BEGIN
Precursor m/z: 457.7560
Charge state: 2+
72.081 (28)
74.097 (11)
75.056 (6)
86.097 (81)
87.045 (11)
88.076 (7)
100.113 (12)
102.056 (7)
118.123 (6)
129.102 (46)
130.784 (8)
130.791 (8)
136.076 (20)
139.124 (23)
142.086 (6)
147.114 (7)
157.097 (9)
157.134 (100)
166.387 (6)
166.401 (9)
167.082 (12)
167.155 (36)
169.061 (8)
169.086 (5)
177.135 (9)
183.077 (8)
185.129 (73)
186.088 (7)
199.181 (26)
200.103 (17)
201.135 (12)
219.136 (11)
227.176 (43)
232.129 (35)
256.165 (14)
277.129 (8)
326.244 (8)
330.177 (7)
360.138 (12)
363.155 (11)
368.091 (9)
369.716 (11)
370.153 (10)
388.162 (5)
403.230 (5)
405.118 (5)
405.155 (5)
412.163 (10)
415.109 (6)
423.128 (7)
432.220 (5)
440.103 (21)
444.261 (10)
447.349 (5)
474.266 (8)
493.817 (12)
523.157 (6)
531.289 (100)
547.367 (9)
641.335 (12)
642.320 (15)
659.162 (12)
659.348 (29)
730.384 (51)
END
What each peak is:
y3 +ERV	403.230
y4 +A	474.266
y5 +G	531.289
y6 +Q	659.348
y6^2	330.177
y7 +A	730.384
b2 +AL	185.129
b3 +A	256.165
y6-NH3	642.320
a2	157.134
QG internal	186.088
AQ internal	200.103
imm V	72.081
imm L/I	86.097
imm E	102.056
Shortlist:
1) ALAQGAERV - uncertain
2) ALAQQRDL - uncertain
3) ALAQQLRD - outside chance
Neutral mass: 913.497 Da

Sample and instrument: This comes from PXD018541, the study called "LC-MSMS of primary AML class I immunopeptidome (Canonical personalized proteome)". Sample: Homo sapiens. Sample details: material: leukemic blasts; clinical group: acute myeloid leukemia; extract: MHC class I peptides. Take into account that no protease digestion was applied to these peptides. Which instrument? Q Exactive HF.